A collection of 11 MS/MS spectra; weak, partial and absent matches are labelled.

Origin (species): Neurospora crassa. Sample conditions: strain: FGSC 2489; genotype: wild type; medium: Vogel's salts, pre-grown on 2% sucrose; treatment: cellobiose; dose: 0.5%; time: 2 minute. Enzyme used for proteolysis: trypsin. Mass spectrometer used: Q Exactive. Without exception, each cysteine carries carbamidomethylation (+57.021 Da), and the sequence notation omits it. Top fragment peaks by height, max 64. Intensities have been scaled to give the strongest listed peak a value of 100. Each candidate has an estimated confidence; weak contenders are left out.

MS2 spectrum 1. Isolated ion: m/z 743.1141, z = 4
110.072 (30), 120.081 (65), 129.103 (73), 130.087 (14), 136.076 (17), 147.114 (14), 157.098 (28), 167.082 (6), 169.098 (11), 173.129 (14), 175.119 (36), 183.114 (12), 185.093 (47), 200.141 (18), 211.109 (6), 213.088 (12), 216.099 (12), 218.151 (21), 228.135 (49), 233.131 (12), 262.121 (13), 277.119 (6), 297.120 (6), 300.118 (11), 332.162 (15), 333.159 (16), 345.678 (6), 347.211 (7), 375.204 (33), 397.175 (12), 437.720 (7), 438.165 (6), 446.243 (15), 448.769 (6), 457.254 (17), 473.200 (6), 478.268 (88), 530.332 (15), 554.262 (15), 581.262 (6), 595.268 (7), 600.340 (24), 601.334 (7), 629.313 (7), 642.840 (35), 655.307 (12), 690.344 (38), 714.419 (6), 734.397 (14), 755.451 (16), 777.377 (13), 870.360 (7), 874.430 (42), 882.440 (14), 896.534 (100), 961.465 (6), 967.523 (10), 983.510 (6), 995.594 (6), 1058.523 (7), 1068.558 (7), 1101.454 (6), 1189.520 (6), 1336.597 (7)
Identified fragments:
imm. H 110.07
imm. F 120.08
y1-H2O 129.10
y1-NH3 130.09
imm. Y 136.08
y1 147.11
int PS-CO 157.10
int PS-H2O 167.08
int PS 185.09
a2 200.14
b2-NH3 211.11
int PD 213.09
int NT 216.10
y2 218.15
b2 228.14
int NF 262.12
int SPD 300.12
int FPS 332.16
int NFA 333.16
y6(2+) 345.68
a3 347.21
b3 375.20
int PSPD 397.18
y8(2+) 437.72
b4 446.24
y4 478.27
int PPSASN 554.26
int PSPSPD 581.26
y6 690.34
y7 777.38
y8 874.43
y9 961.47
y10 1058.52
Best match: INFAKPPSASNTPGHDGAFPSPSPDPYAK isolated at M+2
Confidence in the match: favoured, 80%
Close rivals: INFAKPPSASN[+0.9840]TPGHDGAFPSPSPDPYAK isolated at M+1 (outside chance, 5%)
Deamidation and a 13C precursor both add about 1 Da.

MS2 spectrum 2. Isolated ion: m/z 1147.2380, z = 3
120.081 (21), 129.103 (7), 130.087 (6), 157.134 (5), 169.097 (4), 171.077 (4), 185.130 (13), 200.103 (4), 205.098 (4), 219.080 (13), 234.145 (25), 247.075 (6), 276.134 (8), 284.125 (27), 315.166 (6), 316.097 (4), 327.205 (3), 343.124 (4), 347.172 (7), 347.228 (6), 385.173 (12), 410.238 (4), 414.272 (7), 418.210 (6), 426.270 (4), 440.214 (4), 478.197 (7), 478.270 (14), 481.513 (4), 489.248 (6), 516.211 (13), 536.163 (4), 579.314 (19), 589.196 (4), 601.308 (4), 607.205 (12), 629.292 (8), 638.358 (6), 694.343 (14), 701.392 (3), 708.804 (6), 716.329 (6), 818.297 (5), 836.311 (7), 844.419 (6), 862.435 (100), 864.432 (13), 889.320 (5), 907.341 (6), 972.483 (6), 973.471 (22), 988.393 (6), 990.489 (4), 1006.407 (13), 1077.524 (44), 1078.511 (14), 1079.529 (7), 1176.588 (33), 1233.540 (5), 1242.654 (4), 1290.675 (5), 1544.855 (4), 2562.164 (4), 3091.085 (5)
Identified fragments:
imm. F 120.08
y1-H2O 129.10
y1-NH3 130.09
int IA-CO 157.13
int PA 169.10
int IA 185.13
int AQ 200.10
int GF 205.10
a2 219.08
y2 234.15
b2 247.08
int AGF 276.13
int PAD 284.13
int VSQ 315.17
b3-H2O 316.10
int VNL 327.21
int AGFA 347.17
y3 347.23
int PADT 385.17
y4 478.27
int PADTM 516.21
b5 536.16
y5 579.31
b6-H2O 589.20
b6 607.21
int PADTML 629.29
y6 694.34
b8-H2O 818.30
b8 836.31
y8-H2O 844.42
y8 862.44
b9-H2O 889.32
b9 907.34
y9-H2O 972.48
y9-NH3 973.47
b10-H2O 988.39
y9 990.49
b10 1006.41
y10 1077.52
y11 1176.59
b12 1233.54
Best match: DMSDSAQTAVNLGSGLIAGFAAAIVSQPADTMLSK isolated at M+2
Confidence in the match: probable, 90%

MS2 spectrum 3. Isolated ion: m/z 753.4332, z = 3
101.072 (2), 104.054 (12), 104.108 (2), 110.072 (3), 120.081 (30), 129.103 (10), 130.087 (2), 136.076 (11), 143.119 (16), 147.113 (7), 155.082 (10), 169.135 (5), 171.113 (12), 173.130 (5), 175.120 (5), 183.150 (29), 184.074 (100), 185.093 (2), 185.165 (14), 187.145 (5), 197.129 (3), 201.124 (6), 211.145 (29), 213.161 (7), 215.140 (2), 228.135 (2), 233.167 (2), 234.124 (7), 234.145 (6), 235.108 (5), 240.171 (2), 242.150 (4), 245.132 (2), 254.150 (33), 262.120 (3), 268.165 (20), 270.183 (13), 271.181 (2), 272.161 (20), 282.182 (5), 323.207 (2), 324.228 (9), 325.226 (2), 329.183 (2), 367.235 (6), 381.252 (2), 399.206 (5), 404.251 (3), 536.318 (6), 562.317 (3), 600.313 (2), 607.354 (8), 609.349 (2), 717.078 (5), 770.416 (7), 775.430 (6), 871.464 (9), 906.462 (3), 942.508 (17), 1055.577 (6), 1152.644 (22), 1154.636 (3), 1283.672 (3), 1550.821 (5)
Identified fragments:
imm. M 104.05
imm. F 120.08
imm. Y 136.08
a2 143.12
b2 171.11
b3-H2O 254.15
int IPG 268.17
b3 272.16
int PIA 282.18
int IPI 324.23
b4-H2O 367.24
int PGIM 399.21
y4 536.32
y5 607.35
y6 770.42
y7 871.46
y8 942.51
y9 1055.58
y10 1152.64
y11 1283.67
y14 1550.82
Best match: GITIPIIPGIMPIATYASFIR[+14.0157]
Confidence in the match: uncertain, 45%
Close rivals: none of these (uncertain, 55%)

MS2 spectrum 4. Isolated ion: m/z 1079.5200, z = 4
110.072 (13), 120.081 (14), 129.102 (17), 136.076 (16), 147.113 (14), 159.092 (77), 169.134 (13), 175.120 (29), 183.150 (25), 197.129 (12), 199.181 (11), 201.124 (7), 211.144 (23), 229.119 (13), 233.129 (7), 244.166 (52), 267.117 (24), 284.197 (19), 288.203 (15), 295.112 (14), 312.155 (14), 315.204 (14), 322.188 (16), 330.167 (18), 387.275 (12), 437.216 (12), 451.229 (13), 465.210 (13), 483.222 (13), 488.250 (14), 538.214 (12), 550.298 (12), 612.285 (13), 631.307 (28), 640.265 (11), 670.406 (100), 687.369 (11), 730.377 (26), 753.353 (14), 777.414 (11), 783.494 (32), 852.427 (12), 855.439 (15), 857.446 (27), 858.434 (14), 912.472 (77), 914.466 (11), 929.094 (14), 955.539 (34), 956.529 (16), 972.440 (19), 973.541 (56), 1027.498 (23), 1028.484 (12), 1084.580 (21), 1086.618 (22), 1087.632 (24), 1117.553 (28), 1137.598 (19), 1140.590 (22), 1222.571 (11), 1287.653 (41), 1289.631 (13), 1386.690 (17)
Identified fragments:
imm. H 110.07
imm. F 120.08
y1-H2O 129.10
imm. Y 136.08
y1 147.11
b3 284.20
y23(3+) 852.43
y8 857.45
y16(2+) 858.43
b25(3+) 929.09
y10 1117.55
b12 1222.57
Best match: LGLGHCVEGIDAITCYGYHVVFHGEEVAIPYPVVDDQGK isolated at M+1
Confidence in the match: outside chance, 30%
Close rivals: none of these (favoured, 70%)

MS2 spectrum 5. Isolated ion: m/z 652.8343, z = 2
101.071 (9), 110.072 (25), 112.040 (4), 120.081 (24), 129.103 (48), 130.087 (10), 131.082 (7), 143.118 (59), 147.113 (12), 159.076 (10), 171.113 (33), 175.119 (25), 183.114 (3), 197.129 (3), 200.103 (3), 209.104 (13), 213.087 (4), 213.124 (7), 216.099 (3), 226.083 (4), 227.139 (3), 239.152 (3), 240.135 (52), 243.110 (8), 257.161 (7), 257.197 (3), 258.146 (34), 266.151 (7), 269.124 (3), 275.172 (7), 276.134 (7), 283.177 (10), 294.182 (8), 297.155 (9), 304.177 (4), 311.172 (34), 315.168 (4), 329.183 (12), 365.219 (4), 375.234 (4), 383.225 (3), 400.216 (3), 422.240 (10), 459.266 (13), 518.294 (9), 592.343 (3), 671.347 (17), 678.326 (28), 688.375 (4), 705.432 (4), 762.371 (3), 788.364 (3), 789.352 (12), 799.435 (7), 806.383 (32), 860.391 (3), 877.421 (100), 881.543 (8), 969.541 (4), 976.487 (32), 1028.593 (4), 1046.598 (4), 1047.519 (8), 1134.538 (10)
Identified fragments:
imm. Q 101.07
int SA-CO 131.08
a2 143.12
int SA 159.08
b2 171.11
y1 175.12
int AQ 200.10
b3-H2O 240.14
b3 258.15
b4-H2O 311.17
b4 329.18
y3 375.23
y4 518.29
y5 678.33
y6-H2O 788.36
y6-NH3 789.35
y6 806.38
y7-NH3 860.39
y7 877.42
y8 976.49
y9 1047.52
Best match: GLSAVAQCE[+14.0157]SLR
Confidence in the match: probable, 90%

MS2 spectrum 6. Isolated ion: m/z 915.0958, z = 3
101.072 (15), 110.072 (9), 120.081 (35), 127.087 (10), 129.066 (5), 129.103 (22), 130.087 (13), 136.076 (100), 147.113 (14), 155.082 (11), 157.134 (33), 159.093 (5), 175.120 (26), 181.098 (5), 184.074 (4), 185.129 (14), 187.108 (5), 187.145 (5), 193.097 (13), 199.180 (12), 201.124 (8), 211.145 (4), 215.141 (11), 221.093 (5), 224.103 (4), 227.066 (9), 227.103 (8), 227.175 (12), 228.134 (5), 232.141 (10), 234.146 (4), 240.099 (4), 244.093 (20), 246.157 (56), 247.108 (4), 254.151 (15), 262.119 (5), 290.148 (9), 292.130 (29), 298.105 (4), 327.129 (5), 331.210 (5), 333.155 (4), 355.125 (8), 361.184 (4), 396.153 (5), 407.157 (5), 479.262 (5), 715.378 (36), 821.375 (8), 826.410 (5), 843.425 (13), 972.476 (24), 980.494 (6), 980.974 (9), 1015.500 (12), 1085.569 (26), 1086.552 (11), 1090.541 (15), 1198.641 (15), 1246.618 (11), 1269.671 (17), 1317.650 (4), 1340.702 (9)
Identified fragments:
a2 101.07
imm. F 120.08
b2 129.07
imm. Y 136.08
int AL-CO 157.13
y1 175.12
y3(2+) 181.10
int AL 185.13
int GY-CO 193.10
int LL-CO 199.18
int GY 221.09
int LL 227.18
int QD 244.09
y2 246.16
int NF 262.12
int FAA 290.15
b3 292.13
int NFA 333.16
y3 361.18
int YQD 407.16
y6 715.38
y7-NH3 826.41
y7 843.43
y8 972.48
y9 1085.57
y10 1198.64
y11 1269.67
y12 1340.70
Best match: AGYQDQEGYENFAALLEQPKEDAR isolated at M+1
Confidence in the match: probable, 95%

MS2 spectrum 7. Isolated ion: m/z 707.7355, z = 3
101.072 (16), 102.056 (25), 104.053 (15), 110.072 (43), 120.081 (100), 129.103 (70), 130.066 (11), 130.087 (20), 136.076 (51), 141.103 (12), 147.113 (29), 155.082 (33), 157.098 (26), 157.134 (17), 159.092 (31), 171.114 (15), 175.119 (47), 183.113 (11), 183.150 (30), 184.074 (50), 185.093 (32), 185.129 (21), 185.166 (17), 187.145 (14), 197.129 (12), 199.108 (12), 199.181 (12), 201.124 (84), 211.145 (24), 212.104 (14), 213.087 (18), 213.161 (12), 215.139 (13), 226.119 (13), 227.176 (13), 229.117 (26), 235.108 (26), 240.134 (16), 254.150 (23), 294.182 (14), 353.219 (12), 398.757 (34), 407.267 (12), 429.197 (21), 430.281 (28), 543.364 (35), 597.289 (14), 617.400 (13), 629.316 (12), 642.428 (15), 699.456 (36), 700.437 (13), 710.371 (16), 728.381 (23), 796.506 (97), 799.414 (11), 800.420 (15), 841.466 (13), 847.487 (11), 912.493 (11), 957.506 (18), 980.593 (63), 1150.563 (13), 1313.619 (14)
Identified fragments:
imm. E 102.06
y1 175.12
a2 183.15
b2 211.15
int PGV 254.15
b3-H2O 294.18
y8(2+) 398.76
int PTTE 429.20
y4 430.28
y5 543.36
b6 629.32
y6 642.43
y7 699.46
b7-H2O 710.37
b7 728.38
y8 796.51
b8 841.47
b9 912.49
y10 980.59
Best match: LPTTESVLAIDPSPGVLAIAR isolated at M+1
Confidence in the match: secure, 99%

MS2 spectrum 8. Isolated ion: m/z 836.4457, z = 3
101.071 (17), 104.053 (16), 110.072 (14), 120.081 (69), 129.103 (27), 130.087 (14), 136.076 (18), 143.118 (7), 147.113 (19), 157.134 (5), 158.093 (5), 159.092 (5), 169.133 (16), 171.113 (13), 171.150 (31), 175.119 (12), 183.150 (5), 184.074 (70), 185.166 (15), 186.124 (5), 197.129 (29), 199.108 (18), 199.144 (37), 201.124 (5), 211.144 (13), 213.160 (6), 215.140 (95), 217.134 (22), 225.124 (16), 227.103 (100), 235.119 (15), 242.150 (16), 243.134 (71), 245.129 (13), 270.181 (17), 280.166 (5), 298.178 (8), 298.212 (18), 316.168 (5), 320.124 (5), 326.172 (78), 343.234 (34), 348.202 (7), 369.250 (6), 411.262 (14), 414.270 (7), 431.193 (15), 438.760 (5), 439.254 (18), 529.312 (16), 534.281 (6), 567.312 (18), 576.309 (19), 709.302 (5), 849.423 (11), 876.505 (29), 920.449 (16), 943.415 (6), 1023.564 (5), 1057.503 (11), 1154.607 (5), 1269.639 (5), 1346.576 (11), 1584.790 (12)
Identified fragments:
imm. Q 101.07
imm. M 104.05
imm. H 110.07
imm. F 120.08
y1-H2O 129.10
y1-NH3 130.09
y1 147.11
imm. W 159.09
a2 215.14
b2-H2O 225.12
b2 243.13
int PEV 326.17
y3 343.23
int PHL 348.20
int PFAD 431.19
y7(2+) 438.76
int LPEV 439.25
y4 529.31
int PHLW 534.28
int PEVLQ 567.31
int PFADMF 709.30
y7 876.51
y8 1023.56
y9 1154.61
y10 1269.64
y13 1584.79
Best match: ELLPEVLQPFADMFPHLWPVK isolated at M+1
Confidence in the match: probable, 90%

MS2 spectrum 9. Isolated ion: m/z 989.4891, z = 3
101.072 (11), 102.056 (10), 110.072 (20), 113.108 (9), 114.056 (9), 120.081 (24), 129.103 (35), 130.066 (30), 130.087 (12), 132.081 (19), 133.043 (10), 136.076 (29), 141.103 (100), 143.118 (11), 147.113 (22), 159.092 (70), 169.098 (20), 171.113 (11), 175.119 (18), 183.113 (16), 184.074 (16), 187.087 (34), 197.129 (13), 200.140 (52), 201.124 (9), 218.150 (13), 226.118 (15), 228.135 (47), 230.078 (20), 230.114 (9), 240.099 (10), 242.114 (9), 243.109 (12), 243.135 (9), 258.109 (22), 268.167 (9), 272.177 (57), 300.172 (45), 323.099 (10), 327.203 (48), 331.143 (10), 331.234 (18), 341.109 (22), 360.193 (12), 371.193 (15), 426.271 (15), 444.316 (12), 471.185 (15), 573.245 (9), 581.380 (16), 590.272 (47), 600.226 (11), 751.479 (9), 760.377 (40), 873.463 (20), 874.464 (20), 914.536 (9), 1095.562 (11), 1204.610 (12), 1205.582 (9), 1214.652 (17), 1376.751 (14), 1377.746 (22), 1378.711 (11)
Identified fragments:
imm. E 102.06
imm. H 110.07
y1-H2O 129.10
y1-NH3 130.09
imm. Y 136.08
y1 147.11
imm. W 159.09
y2-H2O 200.14
y2-NH3 201.12
y2 218.15
int TAG 230.11
a2 272.18
b2 300.17
y3 331.23
int AGLE 371.19
y4 444.32
y5 581.38
y7 751.48
y8 914.54
y21(2+) 1204.61
y11 1214.65
Best match: LWSTAGLEQ[+0.9840]VSEWTYGNEYGLHLLAK
Confidence in the match: uncertain, 50%
Close rivals: LWSTAGLEQVSEWTYGN[+0.9840]EYGLHLLAK (outside chance, 10%); LWSTAGLEQVSEWTYGNEYGLHLLAK isolated at M+1 (outside chance, 5%); none of these (outside chance, 35%)

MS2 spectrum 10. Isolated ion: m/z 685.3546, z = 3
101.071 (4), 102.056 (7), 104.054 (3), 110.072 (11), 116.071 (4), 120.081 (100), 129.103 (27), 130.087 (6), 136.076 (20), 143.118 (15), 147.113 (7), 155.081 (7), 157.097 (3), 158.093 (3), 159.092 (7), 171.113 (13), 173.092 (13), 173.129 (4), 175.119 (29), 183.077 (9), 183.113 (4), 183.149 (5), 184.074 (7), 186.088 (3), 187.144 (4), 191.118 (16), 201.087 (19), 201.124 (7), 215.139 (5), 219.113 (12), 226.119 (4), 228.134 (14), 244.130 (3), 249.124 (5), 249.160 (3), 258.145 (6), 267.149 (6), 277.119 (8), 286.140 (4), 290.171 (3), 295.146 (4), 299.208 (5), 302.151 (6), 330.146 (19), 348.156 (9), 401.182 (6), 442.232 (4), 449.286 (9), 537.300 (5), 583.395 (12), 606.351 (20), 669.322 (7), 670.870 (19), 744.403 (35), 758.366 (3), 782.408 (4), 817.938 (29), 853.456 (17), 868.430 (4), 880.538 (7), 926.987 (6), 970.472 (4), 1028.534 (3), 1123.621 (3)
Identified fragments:
a1 102.06
imm. F 120.08
y1-NH3 158.09
a2 173.09
y1 175.12
b2-H2O 183.08
int AN 186.09
int AF-CO 191.12
b2 201.09
int AF 219.11
int FE-CO 249.12
int FF-CO 267.15
int FE 277.12
int FF 295.15
b3-H2O 330.15
b3 348.16
b4-H2O 401.18
y8(2+) 449.29
y5 583.40
y11(2+) 606.35
y12(2+) 670.87
y13(2+) 744.40
y14(2+) 817.94
y15(2+) 853.46
y8-NH3 880.54
y16(2+) 926.99
y10-NH3 1123.62
Best match: EAFAFFEANESARPVVIR isolated at M+1
Confidence in the match: secure, 99%

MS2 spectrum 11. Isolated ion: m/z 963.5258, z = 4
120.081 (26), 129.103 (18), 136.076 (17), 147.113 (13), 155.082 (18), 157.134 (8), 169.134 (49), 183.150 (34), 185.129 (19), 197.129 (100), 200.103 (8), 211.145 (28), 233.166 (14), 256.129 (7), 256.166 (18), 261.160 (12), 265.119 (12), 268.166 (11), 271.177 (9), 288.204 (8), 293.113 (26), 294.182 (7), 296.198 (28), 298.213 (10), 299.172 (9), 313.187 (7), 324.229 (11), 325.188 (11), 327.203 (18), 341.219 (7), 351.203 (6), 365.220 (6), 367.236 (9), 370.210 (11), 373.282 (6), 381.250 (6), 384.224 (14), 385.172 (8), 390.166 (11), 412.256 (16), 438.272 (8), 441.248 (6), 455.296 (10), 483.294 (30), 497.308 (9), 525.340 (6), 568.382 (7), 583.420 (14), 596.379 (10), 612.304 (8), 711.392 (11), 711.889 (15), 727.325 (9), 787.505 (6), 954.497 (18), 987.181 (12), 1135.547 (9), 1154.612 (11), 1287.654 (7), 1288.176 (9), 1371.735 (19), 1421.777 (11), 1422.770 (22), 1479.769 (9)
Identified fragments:
imm. F 120.08
y1-H2O 129.10
imm. Y 136.08
y1 147.11
a2 157.13
b2 185.13
b3 298.21
y3 373.28
b6 497.31
a7 568.38
y5 583.42
b7 596.38
y7 787.51
y26(3+) 954.50
y27(2+) 1479.77
Best match: LAIAAGVPVVPGTEGAVDTFEAVKDFTDKYGFPIIIK isolated at M+2
Confidence in the match: probable, 90%